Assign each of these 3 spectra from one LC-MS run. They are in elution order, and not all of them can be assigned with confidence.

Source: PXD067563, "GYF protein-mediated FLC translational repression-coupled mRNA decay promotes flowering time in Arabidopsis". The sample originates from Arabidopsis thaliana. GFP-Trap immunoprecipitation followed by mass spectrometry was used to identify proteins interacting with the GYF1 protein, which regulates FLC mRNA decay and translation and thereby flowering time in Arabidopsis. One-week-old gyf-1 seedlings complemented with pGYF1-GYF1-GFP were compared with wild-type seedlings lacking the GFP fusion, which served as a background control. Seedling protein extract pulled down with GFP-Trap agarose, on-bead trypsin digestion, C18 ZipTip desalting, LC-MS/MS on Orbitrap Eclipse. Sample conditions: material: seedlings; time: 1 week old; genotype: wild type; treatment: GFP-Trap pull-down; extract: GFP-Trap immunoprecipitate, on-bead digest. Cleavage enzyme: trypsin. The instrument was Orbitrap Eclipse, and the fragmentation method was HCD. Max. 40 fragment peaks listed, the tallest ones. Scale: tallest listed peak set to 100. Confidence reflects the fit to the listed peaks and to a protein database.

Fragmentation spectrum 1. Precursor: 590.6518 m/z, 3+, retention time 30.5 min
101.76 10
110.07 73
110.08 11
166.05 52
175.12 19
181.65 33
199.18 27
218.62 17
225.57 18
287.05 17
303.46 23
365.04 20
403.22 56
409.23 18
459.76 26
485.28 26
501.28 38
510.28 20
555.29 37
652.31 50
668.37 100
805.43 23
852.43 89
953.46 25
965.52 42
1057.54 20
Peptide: SRPDVLHLTVNEHPR (99%)
Cleavage: one end was not made by the enzyme
Fragment ions:
101.76 10 none
110.07 73 immonium H
110.08 11 none
166.05 52 none
175.12 19 y1
181.65 33 none
199.18 27 none
218.62 17 none
225.57 18 none
287.05 17 none
303.46 23 none
365.04 20 none
403.22 56 b7(2+)
409.23 18 y3
459.76 26 b8(2+)
485.28 26 none
501.28 38 b9-H2O(2+)
510.28 20 b9(2+)
555.29 37 b5
652.31 50 y5
668.37 100 b6
805.43 23 b7
852.43 89 y7
953.46 25 none
965.52 42 y8
1057.54 20 none

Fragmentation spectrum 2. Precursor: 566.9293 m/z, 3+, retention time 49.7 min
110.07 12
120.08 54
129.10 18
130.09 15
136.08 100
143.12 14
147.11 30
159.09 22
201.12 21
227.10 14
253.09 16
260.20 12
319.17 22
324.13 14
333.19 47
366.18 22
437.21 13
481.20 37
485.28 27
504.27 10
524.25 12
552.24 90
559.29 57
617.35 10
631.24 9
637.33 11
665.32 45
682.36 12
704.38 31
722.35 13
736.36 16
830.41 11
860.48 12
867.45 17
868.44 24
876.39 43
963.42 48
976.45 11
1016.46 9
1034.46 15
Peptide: DLHDAIASGN(-nh3)YPEWK (75%)
Fragment ions:
110.07 12 immonium H
120.08 54 none
129.10 18 y1-H2O
130.09 15 y1-NH3
136.08 100 immonium Y
143.12 14 none
147.11 30 y1
159.09 22 immonium W
201.12 21 a2
227.10 14 internal-PE
253.09 16 internal-HD
260.20 12 none
319.17 22 none
324.13 14 internal-HDA
333.19 47 y2
366.18 22 b3
437.21 13 internal-LHDA
481.20 37 b4
485.28 27 none
504.27 10 none
524.25 12 a5
552.24 90 b5
559.29 57 y4
617.35 10 none
631.24 9 none
637.33 11 a6
665.32 45 b6
682.36 12 none
704.38 31 none
722.35 13 y5
736.36 16 b7
830.41 11 none
860.48 12 none
867.45 17 none
868.44 24 none
876.39 43 y7
963.42 48 y8
976.45 11 none
1016.46 9 none
1034.46 15 y9

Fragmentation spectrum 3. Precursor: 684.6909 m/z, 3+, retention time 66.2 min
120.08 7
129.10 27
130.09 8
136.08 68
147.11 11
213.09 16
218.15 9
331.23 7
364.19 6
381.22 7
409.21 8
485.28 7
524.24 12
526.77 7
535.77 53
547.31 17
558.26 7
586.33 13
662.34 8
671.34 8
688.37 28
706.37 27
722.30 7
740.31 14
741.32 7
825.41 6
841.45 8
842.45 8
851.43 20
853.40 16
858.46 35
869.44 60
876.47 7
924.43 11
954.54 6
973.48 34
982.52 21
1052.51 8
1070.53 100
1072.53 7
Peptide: KFETLSYLPDLT(-h2o)DSELAK (45%) or KFETLSYLPD(-h2o)LTDSELAK (40%)
The doubt is over which residue is modified.
Fragment ions for the leading candidate:
120.08 7 immonium F
129.10 27 y1-H2O
130.09 8 y1-NH3
136.08 68 immonium Y
147.11 11 y1
213.09 16 internal-PD
218.15 9 y2
331.23 7 y3
364.19 6 y7-H2O(2+)
381.22 7 none
409.21 8 internal-PDLT(-h2o)
485.28 7 none
524.24 12 internal-PDLT(-h2o)D
526.77 7 y10-H2O(2+)
535.77 53 y10(2+)
547.31 17 y5
558.26 7 none
586.33 13 none
662.34 8 y6
671.34 8 none
688.37 28 b6-H2O
706.37 27 b6
722.30 7 none
740.31 14 none
741.32 7 none
825.41 6 none
841.45 8 a7
842.45 8 a7 iso1
851.43 20 b7-H2O
853.40 16 none
858.46 35 y8
869.44 60 b7
876.47 7 none
924.43 11 none
954.54 6 none
973.48 34 y9
982.52 21 b8
1052.51 8 none
1070.53 100 y10
1072.53 7 none